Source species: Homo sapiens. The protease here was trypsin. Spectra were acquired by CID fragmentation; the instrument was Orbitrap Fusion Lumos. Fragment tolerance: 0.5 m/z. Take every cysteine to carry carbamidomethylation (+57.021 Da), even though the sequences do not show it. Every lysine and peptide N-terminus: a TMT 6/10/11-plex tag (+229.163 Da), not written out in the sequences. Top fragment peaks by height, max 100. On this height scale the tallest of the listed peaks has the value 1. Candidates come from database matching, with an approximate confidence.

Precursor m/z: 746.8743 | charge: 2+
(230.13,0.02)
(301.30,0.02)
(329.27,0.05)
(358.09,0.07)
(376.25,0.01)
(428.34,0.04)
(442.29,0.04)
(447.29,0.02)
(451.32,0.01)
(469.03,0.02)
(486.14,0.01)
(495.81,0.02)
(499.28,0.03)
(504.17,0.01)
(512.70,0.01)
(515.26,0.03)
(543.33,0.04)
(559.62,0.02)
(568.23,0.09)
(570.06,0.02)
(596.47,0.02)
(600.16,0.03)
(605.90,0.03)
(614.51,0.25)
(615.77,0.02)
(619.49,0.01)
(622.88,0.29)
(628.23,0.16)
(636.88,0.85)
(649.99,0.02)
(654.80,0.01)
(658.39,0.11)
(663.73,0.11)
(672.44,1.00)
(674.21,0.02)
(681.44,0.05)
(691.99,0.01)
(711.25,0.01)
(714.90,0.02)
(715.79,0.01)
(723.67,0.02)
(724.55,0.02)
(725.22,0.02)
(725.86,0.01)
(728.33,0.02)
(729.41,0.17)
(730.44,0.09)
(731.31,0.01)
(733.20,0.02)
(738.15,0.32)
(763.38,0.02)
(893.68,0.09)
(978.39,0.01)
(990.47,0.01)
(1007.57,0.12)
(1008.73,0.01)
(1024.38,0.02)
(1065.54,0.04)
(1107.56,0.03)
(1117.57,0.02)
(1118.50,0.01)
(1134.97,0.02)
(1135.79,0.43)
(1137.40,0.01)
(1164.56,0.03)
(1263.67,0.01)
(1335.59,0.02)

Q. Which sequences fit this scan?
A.
1. VVSTNYNQHAM (99%)

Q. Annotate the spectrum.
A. 672.44 b(10)(2+), 636.88 b(9)(2+), 1135.79 b(8), 738.15 parent-H2O(2+), 1007.57 b(7), 893.68 b(6), 358.09 y(3), 329.27 b(1), 1065.54 y(9), 428.34 b(2), 1164.56 y(10), 600.16 y(5), 515.26 b(3), 1107.56 a(8), 1117.57 b(8)-H2O, 1008.73 b(7) isotope

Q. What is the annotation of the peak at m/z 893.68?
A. m/z 893.68 represents b(6), namely the first 6 residues (VVSTNY), charge 1+.

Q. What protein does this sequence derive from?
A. Neutrophil gelatinase-associated lipocalin (LCN2, P80188), residues 130 to 140.